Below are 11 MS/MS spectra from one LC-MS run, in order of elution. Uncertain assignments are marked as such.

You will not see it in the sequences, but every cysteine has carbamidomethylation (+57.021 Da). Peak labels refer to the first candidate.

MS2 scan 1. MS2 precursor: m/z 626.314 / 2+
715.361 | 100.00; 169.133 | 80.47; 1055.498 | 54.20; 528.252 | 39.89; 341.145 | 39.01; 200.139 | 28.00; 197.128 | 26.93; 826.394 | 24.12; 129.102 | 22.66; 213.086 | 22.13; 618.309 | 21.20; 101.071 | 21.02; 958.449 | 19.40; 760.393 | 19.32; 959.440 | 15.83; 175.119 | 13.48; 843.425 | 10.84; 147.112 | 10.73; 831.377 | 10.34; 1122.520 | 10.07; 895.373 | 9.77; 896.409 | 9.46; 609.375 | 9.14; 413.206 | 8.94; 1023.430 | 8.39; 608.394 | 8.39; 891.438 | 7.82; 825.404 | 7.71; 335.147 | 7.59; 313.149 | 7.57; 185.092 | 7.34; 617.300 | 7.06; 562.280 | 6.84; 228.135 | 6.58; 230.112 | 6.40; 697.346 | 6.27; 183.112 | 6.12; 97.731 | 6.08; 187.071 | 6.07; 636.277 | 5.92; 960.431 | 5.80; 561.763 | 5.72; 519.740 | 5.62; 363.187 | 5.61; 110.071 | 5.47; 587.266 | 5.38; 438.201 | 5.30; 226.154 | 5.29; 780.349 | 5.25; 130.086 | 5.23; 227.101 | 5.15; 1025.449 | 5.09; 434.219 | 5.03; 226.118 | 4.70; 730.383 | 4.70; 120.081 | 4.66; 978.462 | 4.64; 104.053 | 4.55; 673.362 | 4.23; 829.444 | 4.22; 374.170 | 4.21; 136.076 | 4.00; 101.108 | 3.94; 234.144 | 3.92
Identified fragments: no ion series assigned
Possible sequences: no confident match

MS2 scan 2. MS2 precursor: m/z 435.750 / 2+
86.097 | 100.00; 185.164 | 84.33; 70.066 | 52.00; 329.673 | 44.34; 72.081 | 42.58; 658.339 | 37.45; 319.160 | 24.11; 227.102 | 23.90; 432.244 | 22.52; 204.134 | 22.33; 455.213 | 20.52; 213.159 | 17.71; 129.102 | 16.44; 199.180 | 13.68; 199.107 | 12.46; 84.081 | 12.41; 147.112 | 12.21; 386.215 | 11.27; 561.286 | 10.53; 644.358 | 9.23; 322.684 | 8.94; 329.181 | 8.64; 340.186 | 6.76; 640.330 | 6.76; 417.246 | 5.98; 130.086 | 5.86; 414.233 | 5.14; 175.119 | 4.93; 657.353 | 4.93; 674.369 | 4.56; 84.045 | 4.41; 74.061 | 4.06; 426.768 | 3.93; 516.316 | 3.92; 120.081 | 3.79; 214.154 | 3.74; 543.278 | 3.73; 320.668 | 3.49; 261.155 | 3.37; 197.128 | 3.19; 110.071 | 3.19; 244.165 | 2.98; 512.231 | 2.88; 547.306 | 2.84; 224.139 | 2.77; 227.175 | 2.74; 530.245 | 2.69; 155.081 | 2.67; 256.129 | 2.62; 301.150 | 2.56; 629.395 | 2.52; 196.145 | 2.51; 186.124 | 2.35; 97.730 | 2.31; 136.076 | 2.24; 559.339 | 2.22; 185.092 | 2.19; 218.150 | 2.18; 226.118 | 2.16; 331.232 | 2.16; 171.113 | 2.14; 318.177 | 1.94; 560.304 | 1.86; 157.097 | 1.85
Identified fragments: 147.112 y1 +K, 561.286 y5, 658.339 y6 +P, 329.673 y6++, 386.215 y7++ +L, 213.159 b2 +VL, 129.102 y1-H2O, 130.086 y1-NH3, 543.278 y5-H2O, 640.330 y6-H2O, 320.668 y6-H2O++, 185.164 a2, 157.097 internal-PS-CO, 185.092 internal-PS, 512.231 internal-PPSTE, 70.066 P immonium, 72.081 V immonium, 74.061 T immonium, 84.045 E-H2O immonium, 84.081 K-NH3 immonium, 86.097 L/I immonium
Possible sequences:
  VLPPSTEK	likely, 65%
  none of these	unlikely, 35%

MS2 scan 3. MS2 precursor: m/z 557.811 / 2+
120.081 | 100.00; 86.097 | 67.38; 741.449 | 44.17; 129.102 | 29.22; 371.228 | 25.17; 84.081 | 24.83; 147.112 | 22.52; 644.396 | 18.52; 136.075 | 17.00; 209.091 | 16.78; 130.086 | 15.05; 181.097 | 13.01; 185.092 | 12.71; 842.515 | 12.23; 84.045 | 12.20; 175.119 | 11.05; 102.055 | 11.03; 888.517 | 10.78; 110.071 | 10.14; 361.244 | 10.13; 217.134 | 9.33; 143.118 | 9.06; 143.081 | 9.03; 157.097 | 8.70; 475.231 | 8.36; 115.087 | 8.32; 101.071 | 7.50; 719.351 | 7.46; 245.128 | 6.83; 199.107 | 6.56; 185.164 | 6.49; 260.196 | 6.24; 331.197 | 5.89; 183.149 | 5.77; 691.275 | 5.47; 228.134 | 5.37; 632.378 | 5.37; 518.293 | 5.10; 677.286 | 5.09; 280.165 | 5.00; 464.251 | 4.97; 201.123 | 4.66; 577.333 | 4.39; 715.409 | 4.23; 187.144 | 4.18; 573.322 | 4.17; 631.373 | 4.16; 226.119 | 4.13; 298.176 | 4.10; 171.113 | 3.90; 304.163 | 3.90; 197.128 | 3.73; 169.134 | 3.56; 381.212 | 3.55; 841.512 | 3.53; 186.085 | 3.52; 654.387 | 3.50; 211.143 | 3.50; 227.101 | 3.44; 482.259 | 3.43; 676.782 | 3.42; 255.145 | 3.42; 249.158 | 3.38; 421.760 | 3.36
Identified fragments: no ion series assigned
Possible sequences: not identified

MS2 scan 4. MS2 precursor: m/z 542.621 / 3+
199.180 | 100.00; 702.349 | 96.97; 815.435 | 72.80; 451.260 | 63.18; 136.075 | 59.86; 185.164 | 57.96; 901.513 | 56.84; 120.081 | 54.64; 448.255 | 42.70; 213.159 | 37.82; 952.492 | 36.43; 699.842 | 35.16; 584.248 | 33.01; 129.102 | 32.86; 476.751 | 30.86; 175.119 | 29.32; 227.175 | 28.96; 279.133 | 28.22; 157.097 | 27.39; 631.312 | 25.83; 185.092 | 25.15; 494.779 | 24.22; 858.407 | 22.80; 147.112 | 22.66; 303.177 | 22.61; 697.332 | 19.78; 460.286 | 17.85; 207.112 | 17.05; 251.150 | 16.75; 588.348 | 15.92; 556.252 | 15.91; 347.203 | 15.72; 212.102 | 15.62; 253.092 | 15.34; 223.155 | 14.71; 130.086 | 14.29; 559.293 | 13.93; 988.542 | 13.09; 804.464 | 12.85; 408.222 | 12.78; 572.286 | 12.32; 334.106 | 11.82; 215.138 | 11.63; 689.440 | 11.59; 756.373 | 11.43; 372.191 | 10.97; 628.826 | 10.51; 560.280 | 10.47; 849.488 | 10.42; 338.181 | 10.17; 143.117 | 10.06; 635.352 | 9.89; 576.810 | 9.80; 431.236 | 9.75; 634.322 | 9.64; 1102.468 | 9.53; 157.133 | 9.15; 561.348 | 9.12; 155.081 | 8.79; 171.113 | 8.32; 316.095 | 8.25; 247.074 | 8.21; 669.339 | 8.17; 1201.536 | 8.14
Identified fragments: no ion series assigned
Possible sequences: unassigned

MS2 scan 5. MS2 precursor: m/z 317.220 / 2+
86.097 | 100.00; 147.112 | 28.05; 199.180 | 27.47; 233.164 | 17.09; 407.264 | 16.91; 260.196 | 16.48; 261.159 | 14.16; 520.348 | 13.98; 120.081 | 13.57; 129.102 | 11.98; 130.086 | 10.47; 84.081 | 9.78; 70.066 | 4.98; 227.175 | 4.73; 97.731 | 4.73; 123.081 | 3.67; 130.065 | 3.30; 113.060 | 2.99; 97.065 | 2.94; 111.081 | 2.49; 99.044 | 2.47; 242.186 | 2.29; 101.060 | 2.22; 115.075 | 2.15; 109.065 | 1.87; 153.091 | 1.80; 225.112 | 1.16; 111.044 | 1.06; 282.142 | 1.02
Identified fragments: no ion series assigned
Possible sequences: not identified

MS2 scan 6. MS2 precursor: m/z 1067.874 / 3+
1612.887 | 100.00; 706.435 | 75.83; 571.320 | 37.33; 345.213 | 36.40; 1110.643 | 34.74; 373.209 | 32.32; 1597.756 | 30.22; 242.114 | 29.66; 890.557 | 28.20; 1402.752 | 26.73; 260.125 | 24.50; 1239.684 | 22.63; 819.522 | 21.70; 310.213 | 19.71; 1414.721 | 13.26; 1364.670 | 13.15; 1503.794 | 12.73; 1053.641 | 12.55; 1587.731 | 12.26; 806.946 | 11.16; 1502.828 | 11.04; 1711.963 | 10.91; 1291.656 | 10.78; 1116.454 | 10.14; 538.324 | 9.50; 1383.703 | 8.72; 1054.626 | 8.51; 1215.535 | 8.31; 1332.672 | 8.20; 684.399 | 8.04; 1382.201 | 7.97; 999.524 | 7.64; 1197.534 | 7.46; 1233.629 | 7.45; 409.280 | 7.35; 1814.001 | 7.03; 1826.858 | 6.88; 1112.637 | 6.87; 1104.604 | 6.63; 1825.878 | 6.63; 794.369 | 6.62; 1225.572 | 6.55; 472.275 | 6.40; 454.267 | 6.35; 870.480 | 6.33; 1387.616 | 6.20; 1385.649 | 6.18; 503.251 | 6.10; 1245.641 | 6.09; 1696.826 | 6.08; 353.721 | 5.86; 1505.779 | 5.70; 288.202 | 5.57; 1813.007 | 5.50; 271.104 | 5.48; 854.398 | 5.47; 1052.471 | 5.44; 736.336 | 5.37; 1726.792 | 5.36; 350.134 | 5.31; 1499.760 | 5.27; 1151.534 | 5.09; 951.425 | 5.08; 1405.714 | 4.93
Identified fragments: no ion series assigned
Possible sequences: unassigned

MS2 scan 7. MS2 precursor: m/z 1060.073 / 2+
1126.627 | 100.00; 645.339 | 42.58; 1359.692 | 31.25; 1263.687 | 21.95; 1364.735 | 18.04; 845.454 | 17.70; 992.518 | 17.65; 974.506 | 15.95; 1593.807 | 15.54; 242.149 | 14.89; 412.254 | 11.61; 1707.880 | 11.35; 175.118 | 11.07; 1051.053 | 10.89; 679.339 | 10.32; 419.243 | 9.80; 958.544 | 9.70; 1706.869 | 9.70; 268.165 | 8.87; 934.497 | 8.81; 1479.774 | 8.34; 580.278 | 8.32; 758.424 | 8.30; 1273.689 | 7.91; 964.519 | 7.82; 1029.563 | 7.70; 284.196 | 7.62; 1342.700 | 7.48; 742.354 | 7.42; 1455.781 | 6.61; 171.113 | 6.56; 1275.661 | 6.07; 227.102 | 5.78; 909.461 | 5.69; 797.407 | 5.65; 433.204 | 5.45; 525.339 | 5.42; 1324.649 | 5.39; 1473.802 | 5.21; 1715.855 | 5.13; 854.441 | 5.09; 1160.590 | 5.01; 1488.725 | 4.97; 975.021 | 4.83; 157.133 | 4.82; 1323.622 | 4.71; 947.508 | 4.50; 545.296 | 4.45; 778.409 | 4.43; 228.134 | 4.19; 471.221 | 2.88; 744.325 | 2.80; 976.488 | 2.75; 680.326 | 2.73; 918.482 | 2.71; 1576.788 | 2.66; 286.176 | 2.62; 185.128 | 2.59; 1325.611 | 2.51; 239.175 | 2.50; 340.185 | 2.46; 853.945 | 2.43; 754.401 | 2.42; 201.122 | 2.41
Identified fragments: no ion series assigned
Possible sequences: no reliable match

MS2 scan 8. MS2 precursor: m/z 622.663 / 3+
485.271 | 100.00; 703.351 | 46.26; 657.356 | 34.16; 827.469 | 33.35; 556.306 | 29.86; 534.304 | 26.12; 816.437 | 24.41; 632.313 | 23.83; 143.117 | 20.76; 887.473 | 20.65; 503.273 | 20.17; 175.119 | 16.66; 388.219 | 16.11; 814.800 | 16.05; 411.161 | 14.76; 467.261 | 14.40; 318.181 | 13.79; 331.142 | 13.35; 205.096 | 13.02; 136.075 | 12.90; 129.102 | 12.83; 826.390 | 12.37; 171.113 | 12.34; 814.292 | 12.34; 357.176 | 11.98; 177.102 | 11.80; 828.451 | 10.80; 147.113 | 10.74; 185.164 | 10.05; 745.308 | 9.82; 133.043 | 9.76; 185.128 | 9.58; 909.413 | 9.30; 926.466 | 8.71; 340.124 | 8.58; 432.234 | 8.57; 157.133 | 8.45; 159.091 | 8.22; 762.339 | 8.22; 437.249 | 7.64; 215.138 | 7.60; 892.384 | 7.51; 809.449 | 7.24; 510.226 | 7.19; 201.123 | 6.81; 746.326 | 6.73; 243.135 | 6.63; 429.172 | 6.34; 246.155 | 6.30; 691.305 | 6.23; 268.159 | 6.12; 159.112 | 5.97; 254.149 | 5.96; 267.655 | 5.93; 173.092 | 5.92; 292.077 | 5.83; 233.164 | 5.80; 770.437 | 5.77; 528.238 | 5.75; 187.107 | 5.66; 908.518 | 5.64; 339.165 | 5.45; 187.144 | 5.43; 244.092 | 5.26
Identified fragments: no ion series assigned
Possible sequences: unknown

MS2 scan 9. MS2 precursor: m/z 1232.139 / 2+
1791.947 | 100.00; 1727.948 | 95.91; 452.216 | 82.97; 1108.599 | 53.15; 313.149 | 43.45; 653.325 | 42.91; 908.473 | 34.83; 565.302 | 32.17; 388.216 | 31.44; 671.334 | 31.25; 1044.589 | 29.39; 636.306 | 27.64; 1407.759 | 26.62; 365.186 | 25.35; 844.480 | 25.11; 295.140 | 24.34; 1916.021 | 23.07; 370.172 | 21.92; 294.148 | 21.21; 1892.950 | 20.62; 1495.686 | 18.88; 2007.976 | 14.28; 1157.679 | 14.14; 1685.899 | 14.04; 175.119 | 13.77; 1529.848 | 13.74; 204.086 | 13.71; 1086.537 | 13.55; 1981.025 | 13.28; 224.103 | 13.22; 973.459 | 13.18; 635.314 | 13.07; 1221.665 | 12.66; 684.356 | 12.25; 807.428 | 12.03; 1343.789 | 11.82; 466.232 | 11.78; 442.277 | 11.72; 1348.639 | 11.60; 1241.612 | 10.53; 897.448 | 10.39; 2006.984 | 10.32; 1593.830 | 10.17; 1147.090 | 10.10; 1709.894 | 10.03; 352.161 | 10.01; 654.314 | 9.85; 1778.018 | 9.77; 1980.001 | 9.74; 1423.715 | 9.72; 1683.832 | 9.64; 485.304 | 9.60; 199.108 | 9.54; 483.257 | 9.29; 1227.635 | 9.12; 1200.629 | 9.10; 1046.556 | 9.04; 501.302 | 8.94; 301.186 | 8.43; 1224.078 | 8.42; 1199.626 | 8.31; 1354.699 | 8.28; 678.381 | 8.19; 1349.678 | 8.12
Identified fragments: no ion series assigned
Possible sequences: not identified

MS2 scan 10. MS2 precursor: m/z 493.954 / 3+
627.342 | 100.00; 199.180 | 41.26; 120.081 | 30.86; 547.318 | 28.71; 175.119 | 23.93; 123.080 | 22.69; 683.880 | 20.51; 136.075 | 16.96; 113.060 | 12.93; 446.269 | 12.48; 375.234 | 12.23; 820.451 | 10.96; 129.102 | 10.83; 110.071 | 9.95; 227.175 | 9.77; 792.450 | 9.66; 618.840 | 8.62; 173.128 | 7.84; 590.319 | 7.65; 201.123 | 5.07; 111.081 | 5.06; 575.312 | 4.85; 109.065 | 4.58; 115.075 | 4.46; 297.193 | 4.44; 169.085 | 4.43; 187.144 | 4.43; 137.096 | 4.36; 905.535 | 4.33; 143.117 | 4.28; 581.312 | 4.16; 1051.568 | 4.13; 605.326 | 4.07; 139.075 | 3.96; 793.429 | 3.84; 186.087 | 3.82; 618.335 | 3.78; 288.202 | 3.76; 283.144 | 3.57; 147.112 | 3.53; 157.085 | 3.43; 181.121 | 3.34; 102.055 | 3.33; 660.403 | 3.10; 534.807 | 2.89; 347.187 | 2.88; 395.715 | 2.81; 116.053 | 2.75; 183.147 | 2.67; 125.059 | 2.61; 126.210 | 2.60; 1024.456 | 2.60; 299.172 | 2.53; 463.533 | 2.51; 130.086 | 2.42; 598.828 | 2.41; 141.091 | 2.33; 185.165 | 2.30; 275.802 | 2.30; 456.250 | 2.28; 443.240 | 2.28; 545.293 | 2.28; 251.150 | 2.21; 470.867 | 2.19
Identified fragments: no ion series assigned
Possible sequences: no peptide assigned

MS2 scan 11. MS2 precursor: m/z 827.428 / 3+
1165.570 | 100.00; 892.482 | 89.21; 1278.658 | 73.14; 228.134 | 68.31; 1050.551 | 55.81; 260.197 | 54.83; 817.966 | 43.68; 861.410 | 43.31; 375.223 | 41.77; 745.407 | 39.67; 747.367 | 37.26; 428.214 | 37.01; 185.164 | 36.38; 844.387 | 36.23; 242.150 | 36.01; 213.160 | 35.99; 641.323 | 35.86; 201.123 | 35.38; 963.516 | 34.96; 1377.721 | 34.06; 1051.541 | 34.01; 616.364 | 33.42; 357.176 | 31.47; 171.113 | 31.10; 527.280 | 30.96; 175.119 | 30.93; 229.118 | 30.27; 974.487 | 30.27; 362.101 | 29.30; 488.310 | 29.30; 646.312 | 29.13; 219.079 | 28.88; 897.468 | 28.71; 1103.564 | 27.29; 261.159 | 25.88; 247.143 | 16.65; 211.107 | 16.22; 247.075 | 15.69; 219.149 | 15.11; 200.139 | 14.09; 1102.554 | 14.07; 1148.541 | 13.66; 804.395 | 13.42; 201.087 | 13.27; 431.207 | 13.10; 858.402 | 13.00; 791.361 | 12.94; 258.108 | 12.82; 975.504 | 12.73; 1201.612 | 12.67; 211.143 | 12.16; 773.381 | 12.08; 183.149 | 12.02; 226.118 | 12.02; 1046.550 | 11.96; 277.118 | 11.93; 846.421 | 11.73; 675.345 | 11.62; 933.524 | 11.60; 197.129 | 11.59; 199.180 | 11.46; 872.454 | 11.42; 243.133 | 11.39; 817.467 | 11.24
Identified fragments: no ion series assigned
Possible sequences: unknown

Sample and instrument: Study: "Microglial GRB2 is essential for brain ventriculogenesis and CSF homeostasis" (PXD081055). This sample is of Mus musculus origin. The study asks how loss of the adaptor protein GRB2 in microglia affects brain development and cerebrospinal fluid homeostasis. Whole brains from control (Grb2 fl/fl) mice and hydrocephalic mice with microglia-specific Grb2 deletion (Cx3cr1-Cre Grb2 fl/fl) were compared by label-free proteomics. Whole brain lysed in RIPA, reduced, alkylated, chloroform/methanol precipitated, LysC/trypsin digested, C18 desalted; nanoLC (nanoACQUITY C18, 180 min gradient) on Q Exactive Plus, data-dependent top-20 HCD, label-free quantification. Experimental condition: material: whole brain; genotype: microglia-specific Grb2 knockout (Cx3cr1-Cre Grb2 fl/fl); health: hydrocephalus. The peptides result from digestion with trypsin. Data were collected with HCD fragmentation on Q Exactive Plus.